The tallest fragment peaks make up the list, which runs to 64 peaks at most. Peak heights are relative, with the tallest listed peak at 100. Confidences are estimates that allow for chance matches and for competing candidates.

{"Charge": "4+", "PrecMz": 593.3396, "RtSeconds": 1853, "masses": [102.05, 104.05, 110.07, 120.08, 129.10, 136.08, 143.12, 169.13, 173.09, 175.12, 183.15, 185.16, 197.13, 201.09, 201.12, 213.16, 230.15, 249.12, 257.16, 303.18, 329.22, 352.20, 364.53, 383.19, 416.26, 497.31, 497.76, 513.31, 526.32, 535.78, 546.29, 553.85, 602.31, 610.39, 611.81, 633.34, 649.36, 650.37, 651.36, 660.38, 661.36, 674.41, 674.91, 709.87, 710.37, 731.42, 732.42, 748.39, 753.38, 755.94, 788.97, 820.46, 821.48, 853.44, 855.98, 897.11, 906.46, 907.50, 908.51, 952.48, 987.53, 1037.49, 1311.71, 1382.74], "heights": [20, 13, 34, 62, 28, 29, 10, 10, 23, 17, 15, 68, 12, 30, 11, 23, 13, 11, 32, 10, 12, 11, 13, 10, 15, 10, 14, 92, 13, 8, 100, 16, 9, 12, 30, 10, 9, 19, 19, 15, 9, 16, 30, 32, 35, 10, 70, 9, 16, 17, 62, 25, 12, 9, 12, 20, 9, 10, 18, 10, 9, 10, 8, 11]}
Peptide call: TKVPVQPLRISGAYEAFPIGAR, 99%
Modified residues: none
Monoisotopic mass: 2369.3219 Da
Precursor error: +3.1 ppm
Bond coverage: 11 of 21
Organism: Akkermansia muciniphila
Fragment assignments: y1 175.12, y3 303.18, y4 416.26, y5 513.31, y5++ 257.16, y6 660.38, y7 731.42, b2 230.15, b3 329.22, b11++ 610.39, b13++ 674.41, b14++ 755.94, b15++ 820.46, b16++ 855.98, Imm-E 102.05, Imm-F 120.08, Imm-Y 136.08

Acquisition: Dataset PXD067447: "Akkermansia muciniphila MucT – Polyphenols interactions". Sample species: Akkermansia muciniphila ATCC BAA-835. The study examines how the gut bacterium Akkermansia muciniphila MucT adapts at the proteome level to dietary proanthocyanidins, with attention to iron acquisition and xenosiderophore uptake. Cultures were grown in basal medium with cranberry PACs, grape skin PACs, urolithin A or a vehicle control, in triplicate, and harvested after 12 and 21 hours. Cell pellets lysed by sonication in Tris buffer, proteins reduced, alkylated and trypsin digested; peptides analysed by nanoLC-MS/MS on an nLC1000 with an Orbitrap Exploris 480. Sample conditions: strain: MucT (ATCC BAA-835); material: cells; medium: basal medium; treatment: vehicle control; time: 12 h. Digestion of the proteins employed trypsin. Note that the data were acquired on Orbitrap Exploris 480 with HCD fragmentation.